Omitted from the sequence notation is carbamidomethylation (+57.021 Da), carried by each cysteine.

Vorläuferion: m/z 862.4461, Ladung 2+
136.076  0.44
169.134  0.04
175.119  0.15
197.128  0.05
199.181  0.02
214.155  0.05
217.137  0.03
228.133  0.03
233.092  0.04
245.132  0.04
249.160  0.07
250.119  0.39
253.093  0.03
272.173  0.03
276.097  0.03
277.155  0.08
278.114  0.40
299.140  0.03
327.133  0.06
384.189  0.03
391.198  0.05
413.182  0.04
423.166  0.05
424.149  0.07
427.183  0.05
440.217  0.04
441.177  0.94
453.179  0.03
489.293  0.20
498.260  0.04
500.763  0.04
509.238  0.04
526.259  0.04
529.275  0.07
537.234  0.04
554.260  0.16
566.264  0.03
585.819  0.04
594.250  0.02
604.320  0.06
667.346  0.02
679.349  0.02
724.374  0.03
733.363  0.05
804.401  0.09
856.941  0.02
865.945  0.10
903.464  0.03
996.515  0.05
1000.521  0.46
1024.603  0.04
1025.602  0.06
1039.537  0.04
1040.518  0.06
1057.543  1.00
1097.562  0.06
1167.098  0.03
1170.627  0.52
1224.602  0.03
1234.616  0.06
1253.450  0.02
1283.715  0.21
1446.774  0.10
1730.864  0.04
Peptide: NYYLLGPVAEDWKR
Chance of being right: 99%
Modified residues: none
Formula: C81H118N20O22
Mass error: +2.7 ppm
Backbone bonds with an ion: 11 of 13
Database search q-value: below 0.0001
Protein's organism: Frankia alni
Order not shown by the fragments: N1-Y2, W12-K13
Peaks accounted for:
y1 175.119
y3 489.293
y4 604.320
y5 733.363
y6 804.401
y7 903.464
y8 1000.521
y8^2 500.763
y9 1057.543
y9^2 529.275
y10 1170.627
y10^2 585.819
y11 1283.715
y12 1446.774
b2 278.114
b3 441.177
b4 554.260
b5 667.346
y9-H2O 1039.537
y9-NH3 1040.518
b3-H2O 423.166
b3-NH3 424.149
b4-NH3 537.234
a2 250.119
a3 413.182
internal PV-CO 169.134
internal PV 197.128
internal YL-CO 249.160
internal YL 277.155
internal YY-CO 299.140
internal YY 327.133
internal YYL 440.217
immonium Y 136.076

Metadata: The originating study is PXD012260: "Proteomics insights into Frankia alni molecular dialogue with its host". Derived from Frankia alni ACN14a. The sample: strain: ACN14a. Digestion was done with trypsin. Measurements were performed with Q Exactive as the instrument.